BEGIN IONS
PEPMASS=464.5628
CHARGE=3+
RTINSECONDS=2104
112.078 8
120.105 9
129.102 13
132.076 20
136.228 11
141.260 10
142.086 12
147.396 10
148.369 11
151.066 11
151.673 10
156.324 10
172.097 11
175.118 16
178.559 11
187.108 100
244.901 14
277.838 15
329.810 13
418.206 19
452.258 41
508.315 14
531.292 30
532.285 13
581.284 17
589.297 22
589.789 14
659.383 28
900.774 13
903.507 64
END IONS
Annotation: y1 175.118, y3 418.206, y4 531.292, y5 659.383, y7 903.507, y7²⁺ 452.258, y9²⁺ 589.297, a2 187.108
Suggested sequence: DVNC(cam)PFKIQDR, almost certain, 99%
PTMs: carbamidomethylation on C4
Theoretical neutral mass: 1390.6663 Da
Mass error: +0.2 ppm
Explained intensity: 54%
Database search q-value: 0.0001
Species: Homo sapiens
Order not fixed by the main ion series: D1-V2, N3-C4, P5-F6, Q9-D10

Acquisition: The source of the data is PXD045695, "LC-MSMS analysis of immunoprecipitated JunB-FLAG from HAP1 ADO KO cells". Species of origin: Homo sapiens. The study asks whether N-terminal cysteine proteins are acetylated by NatA or oxidised by the oxygen-sensing enzyme ADO. Here, FLAG-tagged JunB was immunoprecipitated from ADO knockout HAP1 cells treated with control siRNA or siRNA against NAA10 or NAA20, with two biological replicates each. The JunB N-terminal acetylation status was then determined by LC-MS/MS. Recorded for this sample: strain: HAP1; material: cells; genotype: ADO knockout, transfected with JUNB-FLAG plasmid; health: chronic myelogenous leukemia derived cell line; treatment: non-targeting control siRNA; dose: 25 nM siRNA; medium: IMDM; extract: JUNB-FLAG immunoprecipitation (Flag-Trap), Arg-C digest. The mass spectrometer used was Orbitrap Eclipse, with HCD as the fragmentation method.